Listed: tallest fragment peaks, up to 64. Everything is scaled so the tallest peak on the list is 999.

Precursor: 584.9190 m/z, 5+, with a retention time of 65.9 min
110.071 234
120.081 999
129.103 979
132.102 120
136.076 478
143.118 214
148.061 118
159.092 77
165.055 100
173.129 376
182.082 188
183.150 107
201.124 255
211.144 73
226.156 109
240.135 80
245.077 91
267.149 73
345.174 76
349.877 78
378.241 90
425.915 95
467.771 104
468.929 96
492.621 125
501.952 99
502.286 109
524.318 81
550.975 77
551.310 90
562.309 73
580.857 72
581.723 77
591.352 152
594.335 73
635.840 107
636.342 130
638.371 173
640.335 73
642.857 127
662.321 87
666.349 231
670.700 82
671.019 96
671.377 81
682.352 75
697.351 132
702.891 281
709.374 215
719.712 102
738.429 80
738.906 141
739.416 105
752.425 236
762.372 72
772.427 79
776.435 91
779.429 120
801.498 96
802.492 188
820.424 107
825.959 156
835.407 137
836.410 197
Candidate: ERRNIHKLLDEVFFSEKIYKLNE, 99%
Modifications: none
Theoretical neutral mass: 2919.5607 Da
Precursor error: -0.7 ppm
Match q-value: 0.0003
Protein match: Proteasome subunit alpha type-4 (PSMA4, P25789)
Residues: 48-70
Organism: Homo sapiens
Observed mass: 2919.559 Da
Ions assigned: 110.071 immonium H; 120.081 immonium F; 136.076 immonium Y; 148.061 y1+; 245.077 y2-NH3+; 349.877 b8+++; 425.915 b10+++; 467.771 b7++; 468.929 b11+++; 501.952 b12+++; 502.286 b12+++ isotope; 524.318 b8++; 550.975 b13+++; 551.310 b13+++ isotope; 562.309 y9++; 580.857 b9++; 635.840 y10++; 636.342 y10++ isotope; 638.371 b10++; 666.349 y5+; 702.891 b11++; 709.374 y11++; 752.425 b12++; 779.429 y6+; 825.959 b13++

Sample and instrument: Species in the dataset: Escherichia coli and Homo sapiens. Sample conditions: strain: A549; material: cells. Keep in mind that nobody digested this sample with a protease before measuring it. Fragment spectra were generated by HCD and measured on Orbitrap Exploris 480.